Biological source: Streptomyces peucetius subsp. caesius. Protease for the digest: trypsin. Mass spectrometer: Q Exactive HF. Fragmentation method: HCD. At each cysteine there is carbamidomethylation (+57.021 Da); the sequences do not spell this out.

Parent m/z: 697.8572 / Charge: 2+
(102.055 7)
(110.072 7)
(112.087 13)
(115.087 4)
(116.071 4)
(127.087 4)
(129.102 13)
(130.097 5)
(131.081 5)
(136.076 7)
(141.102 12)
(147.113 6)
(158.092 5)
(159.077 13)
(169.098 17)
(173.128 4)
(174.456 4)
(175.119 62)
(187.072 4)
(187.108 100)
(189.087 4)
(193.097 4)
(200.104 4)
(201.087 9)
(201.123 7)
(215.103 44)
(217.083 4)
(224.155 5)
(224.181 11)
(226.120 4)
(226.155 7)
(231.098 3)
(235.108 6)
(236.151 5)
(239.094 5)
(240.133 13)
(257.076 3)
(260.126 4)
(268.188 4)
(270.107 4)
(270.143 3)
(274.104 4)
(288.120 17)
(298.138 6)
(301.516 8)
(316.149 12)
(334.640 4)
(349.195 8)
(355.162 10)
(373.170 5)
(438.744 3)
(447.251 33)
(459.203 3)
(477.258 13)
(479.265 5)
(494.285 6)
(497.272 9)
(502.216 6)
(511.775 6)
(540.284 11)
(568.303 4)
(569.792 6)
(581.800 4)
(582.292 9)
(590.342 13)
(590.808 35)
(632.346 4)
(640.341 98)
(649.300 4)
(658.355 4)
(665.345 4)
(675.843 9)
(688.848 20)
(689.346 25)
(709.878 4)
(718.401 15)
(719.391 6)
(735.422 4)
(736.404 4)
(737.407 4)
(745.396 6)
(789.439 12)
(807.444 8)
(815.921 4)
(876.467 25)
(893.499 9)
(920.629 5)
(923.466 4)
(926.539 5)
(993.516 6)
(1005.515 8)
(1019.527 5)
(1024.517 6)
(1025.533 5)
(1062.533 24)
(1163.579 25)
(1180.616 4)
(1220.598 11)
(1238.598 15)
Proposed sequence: DVTGESAQLYRR - firm
Mods: none | Elemental formula: C58H95N19O21 | Calculated mass: 1393.6950 Da | Error: +3.5 ppm | Bond coverage: 8 of 11
Annotation: 175.119 -> y1, 494.285 -> y3, 735.422 -> y5, 893.499 -> y7, 447.251 -> y7 2+, 511.775 -> y8 2+, 540.284 -> y9 2+, 1180.616 -> y10, 590.808 -> y10 2+, 640.341 -> y11 2+, 215.103 -> b2, 316.149 -> b3, 373.170 -> b4, 502.216 -> b5, 1220.598 -> b11, 158.092 -> y1-NH3, 477.258 -> y3-NH3, 590.342 -> y4-NH3, 718.401 -> y5-NH3, 789.439 -> y6-NH3, 876.467 -> y7-NH3, 438.744 -> y7-NH3 2+, 1005.515 -> y8-NH3, 1062.533 -> y9-NH3, 1163.579 -> y10-NH3, 581.800 -> y10-H2O 2+, 582.292 -> y10-NH3 2+, 298.138 -> b3-H2O, 355.162 -> b4-H2O, 187.108 -> a2, 688.848 -> precursor-H2O 2+, 689.346 -> precursor-NH3 2+, 131.081 -> internal TG-CO, 159.077 -> internal TG, 173.128 -> internal VT-CO, 187.072 -> internal GE, 189.087 -> internal ES-CO, 200.104 -> internal AQ, 201.123 -> internal VT, 217.083 -> internal ES, 270.107 -> internal TGE-H2O, 274.104 -> internal GES, 288.120 -> internal TGE, 102.055 -> imm. E, 112.087 -> imm. R-NH3, 136.076 -> imm. Y